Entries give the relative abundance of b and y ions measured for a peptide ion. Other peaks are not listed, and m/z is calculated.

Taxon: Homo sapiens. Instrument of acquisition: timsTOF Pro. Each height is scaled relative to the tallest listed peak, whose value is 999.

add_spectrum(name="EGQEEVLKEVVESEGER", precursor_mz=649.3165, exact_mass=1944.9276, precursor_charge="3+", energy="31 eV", msms=[(289.132,547,"y5^2+"),(315.130,214,"b3"),(353.654,658,"y6^2+"),(361.183,350,"y3"),(403.188,440,"y7^2+"),(444.173,238,"b4"),(490.226,765,"y4"),(521.756,411,"b9^2+"),(571.290,489,"b10^2+"),(573.215,350,"b5"),(577.258,921,"y5"),(581.291,699,"y10^2+"),(620.825,181,"b11^2+"),(637.833,411,"y11^2+"),(672.284,263,"b6"),(685.346,177,"b12^2+"),(687.367,514,"y12^2+"),(706.300,999,"y6"),(728.862,358,"b13^2+"),(751.888,337,"y13^2+"),(785.368,312,"b7"),(805.369,670,"y7"),(816.410,579,"y14^2+"),(880.439,584,"y15^2+"),(904.437,127,"y8"),(908.950,337,"y16^2+"),(913.463,226,"b8"),(1033.480,164,"y9"),(1042.505,247,"b9"),(1141.573,123,"b10"),(1161.575,169,"y10")])

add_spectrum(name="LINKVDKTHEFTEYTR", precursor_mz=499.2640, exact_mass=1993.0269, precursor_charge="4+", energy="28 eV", msms=[(276.167,363,"y2"),(342.208,454,"b6^2+"),(439.230,654,"y3"),(568.273,608,"y4"),(592.273,627,"y9^2+"),(669.320,944,"y5"),(763.368,981,"y12^2+"),(945.431,999,"y7"),(1183.538,627,"y9")])

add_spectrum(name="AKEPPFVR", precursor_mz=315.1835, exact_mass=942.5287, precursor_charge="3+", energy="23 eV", msms=[(274.187,345,"y2"),(329.182,506,"b3"),(421.256,999,"y3"),(426.235,766,"b4"),(518.309,475,"y4"),(523.287,269,"b5")])

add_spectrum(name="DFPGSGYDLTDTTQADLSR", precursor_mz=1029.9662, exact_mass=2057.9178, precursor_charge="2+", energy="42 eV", msms=[(375.235,913,"y3"),(490.262,296,"y4"),(561.299,679,"y5"),(689.358,789,"y6"),(839.321,801,"b8"),(952.405,259,"b9"),(1053.452,530,"b10"),(1107.528,999,"y10")])

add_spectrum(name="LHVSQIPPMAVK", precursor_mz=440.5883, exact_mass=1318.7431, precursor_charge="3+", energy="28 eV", msms=[(251.150,738,"b2"),(317.218,772,"y3"),(350.219,715,"b3"),(437.251,999,"b4"),(448.259,693,"y4"),(565.309,704,"b5"),(642.364,590,"y6"),(678.393,511,"b6")])

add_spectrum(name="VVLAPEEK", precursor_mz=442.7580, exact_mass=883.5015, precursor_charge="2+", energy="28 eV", msms=[(276.155,415,"y2"),(312.228,287,"b3"),(383.265,282,"b4"),(405.198,410,"y3"),(502.251,999,"y4"),(573.288,548,"y5"),(686.372,927,"y6"),(785.440,343,"y7")])

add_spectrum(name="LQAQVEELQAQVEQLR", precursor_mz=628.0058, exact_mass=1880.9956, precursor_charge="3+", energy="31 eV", msms=[(540.314,644,"b5"),(545.304,999,"y4"),(669.357,422,"b6"),(772.431,833,"y6"),(798.399,833,"b7"),(843.468,755,"y7"),(911.483,755,"b8"),(971.527,433,"y8"),(1084.611,622,"y9")])

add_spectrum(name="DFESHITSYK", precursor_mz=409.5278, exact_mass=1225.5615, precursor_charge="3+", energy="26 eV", msms=[(310.176,65,"y2"),(374.703,767,"y6^2+"),(397.208,155,"y3"),(418.219,613,"y7^2+"),(482.740,541,"y8^2+"),(498.256,999,"y4"),(556.275,357,"y9^2+"),(611.340,660,"y5"),(729.320,357,"b6"),(748.399,333,"y6"),(835.431,791,"y7")])